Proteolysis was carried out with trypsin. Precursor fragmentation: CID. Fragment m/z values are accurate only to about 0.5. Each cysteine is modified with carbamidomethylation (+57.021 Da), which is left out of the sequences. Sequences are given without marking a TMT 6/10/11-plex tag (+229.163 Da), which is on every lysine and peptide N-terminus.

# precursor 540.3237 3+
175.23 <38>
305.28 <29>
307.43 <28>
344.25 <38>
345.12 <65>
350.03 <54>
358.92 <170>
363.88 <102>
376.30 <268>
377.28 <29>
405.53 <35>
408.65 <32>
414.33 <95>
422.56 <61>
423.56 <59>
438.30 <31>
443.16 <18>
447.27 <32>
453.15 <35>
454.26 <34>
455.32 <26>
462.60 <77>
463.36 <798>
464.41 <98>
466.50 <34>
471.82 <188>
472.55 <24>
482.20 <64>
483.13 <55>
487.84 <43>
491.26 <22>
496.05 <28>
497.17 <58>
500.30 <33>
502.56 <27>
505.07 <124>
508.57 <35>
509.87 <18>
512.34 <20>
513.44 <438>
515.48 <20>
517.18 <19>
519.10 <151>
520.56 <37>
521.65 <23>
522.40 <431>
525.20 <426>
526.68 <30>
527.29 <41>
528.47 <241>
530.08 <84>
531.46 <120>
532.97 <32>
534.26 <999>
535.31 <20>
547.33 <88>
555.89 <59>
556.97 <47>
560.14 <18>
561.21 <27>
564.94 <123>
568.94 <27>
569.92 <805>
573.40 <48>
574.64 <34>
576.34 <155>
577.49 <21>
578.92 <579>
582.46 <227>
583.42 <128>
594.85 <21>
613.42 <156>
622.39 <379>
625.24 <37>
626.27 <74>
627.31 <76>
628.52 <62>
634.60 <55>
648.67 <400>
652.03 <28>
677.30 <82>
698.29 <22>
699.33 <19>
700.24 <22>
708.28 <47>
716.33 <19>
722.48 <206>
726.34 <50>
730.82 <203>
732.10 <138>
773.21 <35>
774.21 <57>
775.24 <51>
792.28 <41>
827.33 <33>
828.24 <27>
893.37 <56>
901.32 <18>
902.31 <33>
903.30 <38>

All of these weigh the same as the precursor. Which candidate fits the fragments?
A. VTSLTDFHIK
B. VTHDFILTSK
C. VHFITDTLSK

The answer is C.

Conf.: firm
Identified fragments: 363.88 b(4)++ | 376.30 y(1) | 377.28 y(1) 13C | 414.33 b(5)++ | 463.36 y(2) | 464.41 y(2) 13C | 471.82 b(6)++ | 513.44 b(7)-H2O++ | 522.40 b(7)++ | 534.26 parent-H2O+++ | 569.92 b(8)-H2O++ | 576.34 y(3) | 578.92 b(8)++ | 613.42 b(3) | 622.39 b(9)++ | 677.30 y(4)